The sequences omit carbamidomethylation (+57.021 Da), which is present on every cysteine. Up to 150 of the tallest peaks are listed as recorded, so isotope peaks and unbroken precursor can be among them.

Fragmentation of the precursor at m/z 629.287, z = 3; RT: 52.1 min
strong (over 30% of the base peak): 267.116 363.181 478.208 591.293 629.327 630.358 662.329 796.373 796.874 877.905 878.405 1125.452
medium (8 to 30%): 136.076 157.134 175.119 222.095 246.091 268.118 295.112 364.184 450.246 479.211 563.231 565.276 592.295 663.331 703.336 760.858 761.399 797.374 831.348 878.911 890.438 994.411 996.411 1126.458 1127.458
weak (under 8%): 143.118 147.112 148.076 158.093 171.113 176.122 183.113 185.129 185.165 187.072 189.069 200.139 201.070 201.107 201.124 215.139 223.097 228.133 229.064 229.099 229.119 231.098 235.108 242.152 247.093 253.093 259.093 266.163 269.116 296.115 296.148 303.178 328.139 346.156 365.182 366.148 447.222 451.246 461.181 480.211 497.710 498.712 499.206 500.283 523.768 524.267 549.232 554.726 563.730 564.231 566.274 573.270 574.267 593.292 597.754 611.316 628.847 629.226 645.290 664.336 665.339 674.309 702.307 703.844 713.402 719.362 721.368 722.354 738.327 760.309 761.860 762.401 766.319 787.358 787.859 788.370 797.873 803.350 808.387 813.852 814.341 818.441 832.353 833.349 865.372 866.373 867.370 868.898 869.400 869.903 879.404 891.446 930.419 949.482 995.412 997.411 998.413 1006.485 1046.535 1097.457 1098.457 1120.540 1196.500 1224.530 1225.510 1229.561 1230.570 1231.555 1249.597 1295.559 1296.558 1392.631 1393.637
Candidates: {"MYADRETEEVALDGMR": 0.99}
Mods: none
Calculated mass: 1884.8346 Da
Matched intensity: 71%
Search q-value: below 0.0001
From protein: Acetyltransferase component of pyruvate dehydrogenase complex (Pden_3890, A1B8W2)
Residues the ladder does not order: R5-E6, G14-M15
Fragment matches: 175.119 y1; 363.181 y3; 478.208 y4; 591.293 y5; 296.148 y5^2; 662.329 y6; 761.399 y7; 890.438 y8; 1120.540 y10; 703.336 y12^2; 760.858 y13^2; 796.373 y14^2; 877.905 y15^2; 295.112 b2; 366.148 b3; 766.319 b6; 867.370 b7; 996.411 b8; 1125.452 b9; 563.231 b9^2; 1224.530 b10; 1295.559 b11; 158.093 y1-17; 346.156 y3-17; 461.181 y4-17; 1231.555 y11-18; 868.898 y15-18^2; 267.116 a2; 738.327 a6; 1097.457 a9; 143.118 int. VA-28; 157.134 int. AL-28; 171.113 int. VA; 185.129 int. AL; 187.072 int. AD; 189.069 int. GM; 201.124 int. EV-28; 229.119 int. EV; 231.098 int. ET; 235.108 int. YA; 259.093 int. EE; 136.076 Imm-Y; 176.122 y1+i; 268.118 a2+i; 296.115 b2+i; 364.184 y3+i; 479.211 y4+i; 480.211 y4+2i; 563.730 b9^2+i; 564.231 b9^2+2i; 592.295 y5+i; 663.331 y6+i; 664.336 y6+2i; 665.339 y6+3i; 703.844 y12^2+i; 762.401 y7+i; 796.874 y14^2+i; 797.374 y14^2+2i; 797.873 y14^2+3i; 869.400 y15-18^2+i; 869.903 y15-18^2+2i; 878.405 y15^2+i; 878.911 y15^2+2i; 891.446 y8+i; 997.411 b8+i; 998.413 b8+2i; 1098.457 a9+i; 1126.458 b9+i; 1127.458 b9+2i; 1296.558 b11+i

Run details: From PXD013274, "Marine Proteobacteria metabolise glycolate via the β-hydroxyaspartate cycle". Organism(s): Paracoccus denitrificans PD1222. Sample details: strain: PD1222; material: cells; time: mid-exponential phase; extract: SDS lysate, tryptic peptides (SP3). Proteins were cut into peptides with trypsin. Spectra from Q Exactive.